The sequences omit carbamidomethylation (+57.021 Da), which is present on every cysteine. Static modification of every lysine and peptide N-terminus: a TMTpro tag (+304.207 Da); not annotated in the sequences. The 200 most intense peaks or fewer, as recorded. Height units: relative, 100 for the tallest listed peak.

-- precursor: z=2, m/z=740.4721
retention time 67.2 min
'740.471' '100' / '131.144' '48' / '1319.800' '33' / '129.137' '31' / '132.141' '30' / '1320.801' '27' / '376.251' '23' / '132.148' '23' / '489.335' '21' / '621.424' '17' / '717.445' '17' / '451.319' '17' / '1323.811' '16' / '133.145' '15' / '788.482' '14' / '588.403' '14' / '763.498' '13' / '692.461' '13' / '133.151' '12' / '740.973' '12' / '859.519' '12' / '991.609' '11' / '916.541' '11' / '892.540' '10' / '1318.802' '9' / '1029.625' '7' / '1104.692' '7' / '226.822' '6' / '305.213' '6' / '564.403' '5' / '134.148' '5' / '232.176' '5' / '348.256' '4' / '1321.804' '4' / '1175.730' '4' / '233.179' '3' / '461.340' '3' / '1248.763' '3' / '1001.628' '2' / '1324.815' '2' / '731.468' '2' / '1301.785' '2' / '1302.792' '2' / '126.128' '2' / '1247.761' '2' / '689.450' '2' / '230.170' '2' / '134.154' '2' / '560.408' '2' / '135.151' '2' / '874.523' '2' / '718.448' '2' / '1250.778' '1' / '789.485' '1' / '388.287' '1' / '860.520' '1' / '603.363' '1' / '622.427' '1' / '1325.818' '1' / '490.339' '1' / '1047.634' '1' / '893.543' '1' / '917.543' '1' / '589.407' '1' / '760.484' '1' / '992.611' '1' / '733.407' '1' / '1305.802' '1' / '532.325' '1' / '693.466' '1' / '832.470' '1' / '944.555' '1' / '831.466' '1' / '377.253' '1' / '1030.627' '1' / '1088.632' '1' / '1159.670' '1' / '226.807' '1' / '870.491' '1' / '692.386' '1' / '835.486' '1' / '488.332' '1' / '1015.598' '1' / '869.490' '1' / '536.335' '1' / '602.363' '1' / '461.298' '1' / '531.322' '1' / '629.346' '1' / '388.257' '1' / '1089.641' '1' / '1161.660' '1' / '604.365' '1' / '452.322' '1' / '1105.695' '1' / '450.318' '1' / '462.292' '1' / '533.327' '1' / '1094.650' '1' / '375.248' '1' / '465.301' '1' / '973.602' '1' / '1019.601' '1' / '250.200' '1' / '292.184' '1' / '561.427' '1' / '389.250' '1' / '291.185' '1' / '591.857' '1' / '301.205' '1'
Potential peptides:
* AIVEAAGLK (0.99)
Mods: only the fixed ones
Precursor mass error: -1.4 ppm
Bonds covered: 8 of 8
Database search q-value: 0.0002
Order taken from the database: none
Peak labels: 126.128 [reporter ion]; 129.137 [reporter ion]; 131.144 [reporter ion]; 132.141 [reporter ion]; 132.148 [reporter ion]; 133.145 [reporter ion]; 133.151 [reporter ion]; 134.148 [reporter ion]; 134.154 [reporter ion]; 135.151 [reporter ion]; 305.213 [intact tag]; 348.256 [a(1)]; 376.251 [b(1)]; 377.253 [b(1) isotope]; 451.319 [y(1)]; 452.322 [y(1) isotope]; 461.340 [a(2)]; 489.335 [b(2)]; 490.339 [b(2) isotope]; 560.408 [a(3)]; 564.403 [y(2)]; 588.403 [b(3)]; 589.407 [b(3) isotope]; 621.424 [y(3)]; 622.427 [y(3) isotope]; 689.450 [a(4)]; 692.461 [y(4)]; 693.466 [y(4) isotope]; 717.445 [b(4)]; 718.448 [b(4) isotope]; 731.468 [parent-H2O++]; 740.471 [parent++]; 740.973 [parent++ isotope]; 760.484 [a(5)]; 763.498 [y(5)]; 788.482 [b(5)]; 789.485 [b(5) isotope]; 859.519 [b(6)]; 860.520 [b(6) isotope]; 874.523 [y(6)-H2O]; 892.540 [y(6)]; 893.543 [y(6) isotope]; 916.541 [b(7)]; 917.543 [b(7) isotope]; 973.602 [y(7)-H2O]; 991.609 [y(7)]; 992.611 [y(7) isotope]; 1001.628 [a(8)]; 1029.625 [b(8)]; 1030.627 [b(8) isotope]; 1104.692 [y(8)]; 1105.695 [y(8) isotope]

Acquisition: Digestion of the proteins employed trypsin. Recorded on Orbitrap Fusion Lumos.